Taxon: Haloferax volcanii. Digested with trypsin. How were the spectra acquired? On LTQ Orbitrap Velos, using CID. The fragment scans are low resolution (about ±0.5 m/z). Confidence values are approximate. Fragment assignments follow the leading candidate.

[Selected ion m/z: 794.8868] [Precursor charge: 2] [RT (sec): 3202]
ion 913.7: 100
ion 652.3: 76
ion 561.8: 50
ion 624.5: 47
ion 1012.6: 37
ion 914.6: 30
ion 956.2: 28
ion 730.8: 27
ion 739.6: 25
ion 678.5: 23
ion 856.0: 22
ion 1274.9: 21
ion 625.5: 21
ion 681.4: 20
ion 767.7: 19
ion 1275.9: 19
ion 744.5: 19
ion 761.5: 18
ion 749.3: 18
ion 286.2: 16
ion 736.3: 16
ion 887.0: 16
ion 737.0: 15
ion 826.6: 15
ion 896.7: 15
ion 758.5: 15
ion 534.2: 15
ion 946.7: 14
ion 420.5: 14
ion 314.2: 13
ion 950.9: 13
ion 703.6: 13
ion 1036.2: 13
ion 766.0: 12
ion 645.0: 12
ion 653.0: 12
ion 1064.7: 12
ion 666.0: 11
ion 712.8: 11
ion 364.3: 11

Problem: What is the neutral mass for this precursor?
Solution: M = (m/z − 1.00728) × 2 = 1587.759 Da.

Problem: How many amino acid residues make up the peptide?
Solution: It contains 14 residues.

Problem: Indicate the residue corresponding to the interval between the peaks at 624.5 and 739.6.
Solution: The step is 115.1; aspartate (D) has residue mass 115.0 and matches it.

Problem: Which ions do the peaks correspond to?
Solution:
- 624.5: y5
- 739.6: y6
- 826.6: y7
- 913.7: y8
- 1012.6: y9
- 652.3: y11^2
- 730.8: y13^2
- 286.2: b3
- 896.7: y8-NH3
- 625.5: y5 iso1
- 914.6: y8 iso1

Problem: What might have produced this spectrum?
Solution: (+42.01)-SVGYQVSSDHQLAR
ID confidence: confident

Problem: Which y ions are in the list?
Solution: y5, y6, y7, y8, y9, y11 and y13.

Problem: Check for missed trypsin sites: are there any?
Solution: No.